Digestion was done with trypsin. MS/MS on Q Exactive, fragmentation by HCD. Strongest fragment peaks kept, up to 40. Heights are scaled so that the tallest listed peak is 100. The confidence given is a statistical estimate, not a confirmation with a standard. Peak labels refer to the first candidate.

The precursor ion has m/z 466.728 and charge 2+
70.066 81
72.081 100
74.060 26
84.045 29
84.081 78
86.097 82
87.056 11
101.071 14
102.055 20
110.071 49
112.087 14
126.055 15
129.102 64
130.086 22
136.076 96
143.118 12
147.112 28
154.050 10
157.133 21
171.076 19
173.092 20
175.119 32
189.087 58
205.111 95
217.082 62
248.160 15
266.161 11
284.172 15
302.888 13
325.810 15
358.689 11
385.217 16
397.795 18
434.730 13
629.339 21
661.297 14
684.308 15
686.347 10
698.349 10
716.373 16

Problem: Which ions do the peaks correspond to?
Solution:
70.066  imm. P
74.060  imm. T
84.045  imm. E-H2O
84.081  imm. K-NH3
102.055  imm. E
110.071  imm. H
129.102  y1-H2O
130.086  y1-NH3
147.112  y1
189.087  a2
217.082  b2
266.161  y2-H2O
284.172  y2
358.689  y6^2
385.217  y3
629.339  y5
716.373  y6

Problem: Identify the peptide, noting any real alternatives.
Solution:
1. SESPFTHK, 99%

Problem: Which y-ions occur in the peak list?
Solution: y1, y2, y3, y5 and y6.